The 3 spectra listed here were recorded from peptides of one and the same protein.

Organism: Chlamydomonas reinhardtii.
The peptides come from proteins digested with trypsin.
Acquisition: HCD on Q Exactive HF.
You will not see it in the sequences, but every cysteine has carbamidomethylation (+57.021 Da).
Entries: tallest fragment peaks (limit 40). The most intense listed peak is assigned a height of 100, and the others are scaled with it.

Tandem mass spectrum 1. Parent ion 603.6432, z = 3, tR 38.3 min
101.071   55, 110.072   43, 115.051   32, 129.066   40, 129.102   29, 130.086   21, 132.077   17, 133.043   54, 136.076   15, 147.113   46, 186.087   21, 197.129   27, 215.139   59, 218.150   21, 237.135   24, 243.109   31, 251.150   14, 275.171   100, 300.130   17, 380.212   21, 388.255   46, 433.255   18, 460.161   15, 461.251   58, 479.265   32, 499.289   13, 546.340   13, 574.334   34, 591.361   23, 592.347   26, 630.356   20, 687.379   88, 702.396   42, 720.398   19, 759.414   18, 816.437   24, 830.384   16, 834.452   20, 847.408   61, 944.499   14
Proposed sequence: EIVHIQGGQCGNQIGAK (0.99)
Assignments: 147.113 -> y1 +K; 218.150 -> y2 +A; 275.171 -> y3 +G; 388.255 -> y4 +I; 630.356 -> y6 +NQ; 687.379 -> y7 +G; 847.408 -> y8 +C; 479.265 -> b4; 592.347 -> b5 +I; 720.398 -> b6 +Q; 834.452 -> b8 +GG; 129.102 -> y1-18; 130.086 -> y1-17; 499.289 -> y5-17; 830.384 -> y8-17; 461.251 -> b4-18; 574.334 -> b5-18; 702.396 -> b6-18; 759.414 -> b7-18; 380.212 -> b7-18^2+; 816.437 -> b8-18; 944.499 -> b9-18; 215.139 -> a2; 115.051 -> int. GG; 129.066 -> int. GA; 186.087 -> int. QG; 237.135 -> int. VH; 243.109 -> int. NQ; 251.150 -> int. HI; 300.130 -> int. GNQ; 460.161 -> int. QCGN; 101.071 -> immonium Q; 110.072 -> immonium H; 133.043 -> immonium C(cam)

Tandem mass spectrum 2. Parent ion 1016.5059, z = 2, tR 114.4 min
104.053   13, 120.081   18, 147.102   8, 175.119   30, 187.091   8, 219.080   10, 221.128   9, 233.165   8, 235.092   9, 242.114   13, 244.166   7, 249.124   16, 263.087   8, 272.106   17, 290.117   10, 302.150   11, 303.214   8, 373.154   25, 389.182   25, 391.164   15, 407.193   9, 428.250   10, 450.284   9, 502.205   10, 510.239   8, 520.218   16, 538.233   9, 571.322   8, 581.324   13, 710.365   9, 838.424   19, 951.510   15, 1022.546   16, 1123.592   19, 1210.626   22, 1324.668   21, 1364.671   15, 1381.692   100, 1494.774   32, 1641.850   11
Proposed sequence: MSATFIGNSTAIQEMFKR (0.99)
Assignments: 175.119 -> y1 +R; 303.214 -> y2 +K; 450.284 -> y3 +F; 581.324 -> y4 +M; 710.365 -> y5 +E; 838.424 -> y6 +Q; 951.510 -> y7 +I; 1022.546 -> y8 +A; 1123.592 -> y9 +T; 1210.626 -> y10 +S; 1324.668 -> y11 +N; 1381.692 -> y12 +G; 1494.774 -> y13 +I; 1641.850 -> y14 +F; 219.080 -> b2 +MS; 290.117 -> b3 +A; 391.164 -> b4 +T; 538.233 -> b5 +F; 1364.671 -> y12-17; 272.106 -> b3-18; 373.154 -> b4-18; 520.218 -> b5-18; 510.239 -> a5; 221.128 -> int. TF-28; 249.124 -> int. TF; 407.193 -> int. SATF; 104.053 -> immonium M; 120.081 -> immonium F

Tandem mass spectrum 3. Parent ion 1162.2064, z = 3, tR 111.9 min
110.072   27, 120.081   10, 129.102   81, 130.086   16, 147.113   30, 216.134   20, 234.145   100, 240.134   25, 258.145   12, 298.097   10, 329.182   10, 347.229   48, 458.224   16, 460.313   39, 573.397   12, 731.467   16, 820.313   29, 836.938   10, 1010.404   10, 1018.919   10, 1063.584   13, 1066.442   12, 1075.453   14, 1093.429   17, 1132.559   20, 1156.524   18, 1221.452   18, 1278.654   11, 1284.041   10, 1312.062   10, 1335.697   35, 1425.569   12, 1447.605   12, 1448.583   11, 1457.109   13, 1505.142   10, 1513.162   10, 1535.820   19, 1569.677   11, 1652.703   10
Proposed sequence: KEAESCDCLQGFQVCHSLGGGTGSGMGTLLISK (0.99)
Assignments: 147.113 -> y1 +K; 234.145 -> y2 +S; 347.229 -> y3 +I; 460.313 -> y4 +L; 573.397 -> y5 +L; 731.467 -> y7 +GT; 1063.584 -> y11; 1335.697 -> y15; 1535.820 -> y17 +SL; 836.938 -> y18^2+ +H; 1132.559 -> y23^2+; 258.145 -> b2 +KE; 329.182 -> b3 +A; 458.224 -> b4 +E; 820.313 -> b7 +SCD; 1093.429 -> b9 +CL; 1425.569 -> b12 +QGF; 1652.703 -> b14 +QV; 1018.919 -> b17^2+ +CHS; 1075.453 -> b18^2+ +L; 1312.062 -> b25^2+; 1513.162 -> b29^2+; 1569.677 -> b30^2+ +L; 129.102 -> y1-18; 130.086 -> y1-17; 216.134 -> y2-18; 240.134 -> b2-18; 1010.404 -> b17-17^2+; 1447.605 -> b28-18^2+; 1156.524 -> parent-17^3+; 298.097 -> int. CH; 110.072 -> immonium H; 120.081 -> immonium F

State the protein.
Tubulin beta-1/beta-2 chain (TUBB1, P04690).

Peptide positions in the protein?
EIVHIQGGQCGNQIGAK (3-19), KEAESCDCLQGFQVCHSLGGGTGSGMGTLLISK (122-154), MSATFIGNSTAIQEMFKR (363-380).

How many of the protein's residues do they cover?
Residue count: 68 covered of 443 total (15%).